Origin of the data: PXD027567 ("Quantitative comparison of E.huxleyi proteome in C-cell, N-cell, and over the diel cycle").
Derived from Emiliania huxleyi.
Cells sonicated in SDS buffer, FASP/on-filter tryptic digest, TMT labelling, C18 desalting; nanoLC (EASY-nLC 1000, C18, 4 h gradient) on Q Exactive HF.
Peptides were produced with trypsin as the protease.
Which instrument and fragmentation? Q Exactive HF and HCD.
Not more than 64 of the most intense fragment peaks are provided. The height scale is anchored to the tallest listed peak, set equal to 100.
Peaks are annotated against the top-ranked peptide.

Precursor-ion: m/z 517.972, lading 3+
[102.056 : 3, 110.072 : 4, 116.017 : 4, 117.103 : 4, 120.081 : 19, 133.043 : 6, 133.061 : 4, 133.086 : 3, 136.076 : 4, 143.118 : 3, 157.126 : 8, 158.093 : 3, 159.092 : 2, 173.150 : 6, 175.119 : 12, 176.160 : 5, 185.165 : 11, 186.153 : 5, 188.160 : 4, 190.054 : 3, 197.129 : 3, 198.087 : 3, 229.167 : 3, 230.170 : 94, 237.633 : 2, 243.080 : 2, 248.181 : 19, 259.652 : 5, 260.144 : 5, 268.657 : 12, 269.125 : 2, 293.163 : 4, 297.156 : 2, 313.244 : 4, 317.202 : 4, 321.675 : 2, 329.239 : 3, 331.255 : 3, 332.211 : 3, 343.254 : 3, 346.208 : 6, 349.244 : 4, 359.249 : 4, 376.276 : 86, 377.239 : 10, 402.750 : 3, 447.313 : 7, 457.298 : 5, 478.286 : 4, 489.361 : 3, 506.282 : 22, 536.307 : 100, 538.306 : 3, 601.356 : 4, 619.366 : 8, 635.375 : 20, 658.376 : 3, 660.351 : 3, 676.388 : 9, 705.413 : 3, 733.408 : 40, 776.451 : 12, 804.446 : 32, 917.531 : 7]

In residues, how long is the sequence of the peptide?
10 residues.

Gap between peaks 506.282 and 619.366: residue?
The observed gap, 113.084, agrees with the residue mass of leucine or isoleucine (L/I), 113.084.

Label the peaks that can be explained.
376.28	y1 +K[+229.1629]
536.31	y2 +C[+57.0215]
268.66	y2²⁺
635.38	y3 +V
377.24	b1 +[+229.1629]-F
506.28	b2 +E
619.37	b3 +L
676.39	b4 +G
733.41	b5 +G
804.45	b6 +A
917.53	b7 +L
359.25	y1-NH3
260.14	y2-NH3²⁺
601.36	b3-H2O
658.38	b4-H2O
349.24	a1
478.29	a2
705.41	a5
776.45	precursor²⁺
102.06	imm. E
120.08	imm. F
133.04	imm. C(cam)
230.17	intact tag

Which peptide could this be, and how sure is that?
1) [+229.1629]-FELGGALVC[+57.0215]K[+229.1629], 99%

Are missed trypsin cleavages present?
Count: 0.

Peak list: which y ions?
y1, y2 and y3.